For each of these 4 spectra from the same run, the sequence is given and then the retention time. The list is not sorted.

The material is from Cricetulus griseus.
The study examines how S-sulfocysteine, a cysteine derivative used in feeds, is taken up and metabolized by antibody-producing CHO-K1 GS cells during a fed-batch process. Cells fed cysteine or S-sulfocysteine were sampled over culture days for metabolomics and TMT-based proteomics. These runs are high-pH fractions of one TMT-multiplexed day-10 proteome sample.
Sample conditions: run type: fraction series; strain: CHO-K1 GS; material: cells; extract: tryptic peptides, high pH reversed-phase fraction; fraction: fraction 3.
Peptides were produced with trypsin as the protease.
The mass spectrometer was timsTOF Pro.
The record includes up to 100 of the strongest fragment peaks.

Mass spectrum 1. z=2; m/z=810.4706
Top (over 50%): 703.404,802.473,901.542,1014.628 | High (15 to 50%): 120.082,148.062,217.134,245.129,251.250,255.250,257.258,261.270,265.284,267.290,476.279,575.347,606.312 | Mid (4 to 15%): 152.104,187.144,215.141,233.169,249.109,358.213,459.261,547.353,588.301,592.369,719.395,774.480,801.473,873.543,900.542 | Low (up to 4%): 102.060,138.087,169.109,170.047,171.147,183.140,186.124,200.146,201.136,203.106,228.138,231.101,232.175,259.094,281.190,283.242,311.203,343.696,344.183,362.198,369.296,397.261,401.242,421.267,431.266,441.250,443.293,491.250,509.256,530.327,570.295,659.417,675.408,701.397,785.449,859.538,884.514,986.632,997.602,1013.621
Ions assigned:
148.062  y1 +E
249.109  y2 +T
509.256  y4 +FL
606.312  y5 +P
719.395  y6 +I
476.279  b2 +(tmtpro)-GN
575.347  b3 +V
703.404  b4 +Q
802.473  b5 +V
901.542  b6 +V
1014.628  b7 +I
231.101  y2-18
344.183  y3-18
491.250  y4-18
588.301  y5-18
785.449  b5-17
884.514  b6-17
997.602  b7-17
547.353  a3
675.408  a4
774.480  a5
873.543  a6
986.632  a7
801.473  precursor-18(2+)
187.144  internal LT-28
215.141  internal LT
217.134  internal PF-28
245.129  internal PF
358.213  internal IPF
459.261  internal PFLT
120.082  immonium F
Suggested sequence: (tmtpro)-GNVQVVIPFLTE
Probability: 99%
Competing matches: none in contention
RT: 169.9 min

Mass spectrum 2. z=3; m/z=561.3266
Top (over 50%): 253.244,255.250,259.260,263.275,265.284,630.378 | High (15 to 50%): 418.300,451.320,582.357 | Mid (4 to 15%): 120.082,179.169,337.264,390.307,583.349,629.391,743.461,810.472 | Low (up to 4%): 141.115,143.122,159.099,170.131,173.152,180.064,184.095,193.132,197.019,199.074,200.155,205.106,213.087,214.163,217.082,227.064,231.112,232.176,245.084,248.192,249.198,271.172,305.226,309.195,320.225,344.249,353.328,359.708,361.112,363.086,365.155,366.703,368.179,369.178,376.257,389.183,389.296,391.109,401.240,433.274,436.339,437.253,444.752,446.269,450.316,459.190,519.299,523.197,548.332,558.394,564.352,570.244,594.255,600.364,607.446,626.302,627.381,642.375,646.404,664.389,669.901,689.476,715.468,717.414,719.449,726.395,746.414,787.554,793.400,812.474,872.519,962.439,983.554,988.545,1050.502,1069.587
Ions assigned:
451.320  y1 +K(tmtpro)
582.357  y2 +M
810.472  y4 +DL
418.300  b1 +(tmtpro)-L
630.378  b3 +PD
743.461  b4 +L
564.352  y2-18
390.307  a1
715.468  a4
570.244  internal PDLED
Suggested sequence: (tmtpro)-LPDLEDLMK(tmtpro)
Probability: 99%
Competing matches: none in contention
RT: 154.5 min

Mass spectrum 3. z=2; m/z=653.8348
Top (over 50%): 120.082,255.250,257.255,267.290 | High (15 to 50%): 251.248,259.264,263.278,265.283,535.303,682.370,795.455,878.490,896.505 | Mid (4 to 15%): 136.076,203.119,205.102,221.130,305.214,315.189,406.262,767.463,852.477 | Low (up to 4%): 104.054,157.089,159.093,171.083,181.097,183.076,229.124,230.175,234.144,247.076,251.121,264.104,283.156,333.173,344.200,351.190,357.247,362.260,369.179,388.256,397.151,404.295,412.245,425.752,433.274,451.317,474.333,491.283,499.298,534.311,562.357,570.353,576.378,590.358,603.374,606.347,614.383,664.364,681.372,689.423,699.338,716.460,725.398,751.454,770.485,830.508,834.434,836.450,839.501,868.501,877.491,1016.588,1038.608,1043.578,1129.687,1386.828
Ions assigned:
264.104  y2 +MN
406.262  b1 +(tmtpro)-T
535.303  b2 +E
682.370  b3 +F
795.455  b4 +L
896.505  b5 +T
1043.578  b6 +F
247.076  y2-17
664.364  b3-18
878.490  b5-18
767.463  a4
104.054  immonium M
120.082  immonium F
305.214  tag ion
Suggested sequence: (tmtpro)-TEFLTFMN
Probability: 98%
Competing matches: none in contention
RT: 150.3 min

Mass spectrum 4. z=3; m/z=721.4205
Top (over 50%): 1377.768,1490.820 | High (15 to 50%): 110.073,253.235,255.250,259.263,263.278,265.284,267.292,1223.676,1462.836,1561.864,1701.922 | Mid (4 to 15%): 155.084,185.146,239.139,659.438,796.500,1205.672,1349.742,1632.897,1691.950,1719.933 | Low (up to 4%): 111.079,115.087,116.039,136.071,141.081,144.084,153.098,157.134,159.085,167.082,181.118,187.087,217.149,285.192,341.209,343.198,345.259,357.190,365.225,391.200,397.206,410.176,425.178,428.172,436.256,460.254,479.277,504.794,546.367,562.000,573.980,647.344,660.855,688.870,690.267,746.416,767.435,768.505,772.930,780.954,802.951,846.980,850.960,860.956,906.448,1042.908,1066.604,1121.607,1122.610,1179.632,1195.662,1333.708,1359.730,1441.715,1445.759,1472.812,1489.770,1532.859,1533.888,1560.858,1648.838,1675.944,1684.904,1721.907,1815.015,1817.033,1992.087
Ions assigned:
546.367  b2 +(tmtpro)-LQ
659.438  b3 +L
796.500  b4 +H
504.794  b6(2+) +PD
1122.610  b8 +GG
1223.676  b9 +T
660.855  b10(2+) +P
1377.768  b11 +G
1490.820  b12 +L
1561.864  b13 +A
1632.897  b14 +A
1719.933  b15 +S
1205.672  b9-18
1359.730  b11-18
1472.812  b12-18
772.930  b13-17(2+)
1701.922  b15-18
1815.015  b16-18
768.505  a4
1349.742  a11
1462.836  a12
343.198  internal LAAS
110.073  immonium H
Suggested sequence: (tmtpro)-LQLHPDGGTPGLAASILVV
Probability: 99%
Competing matches: none in contention
RT: 160.0 min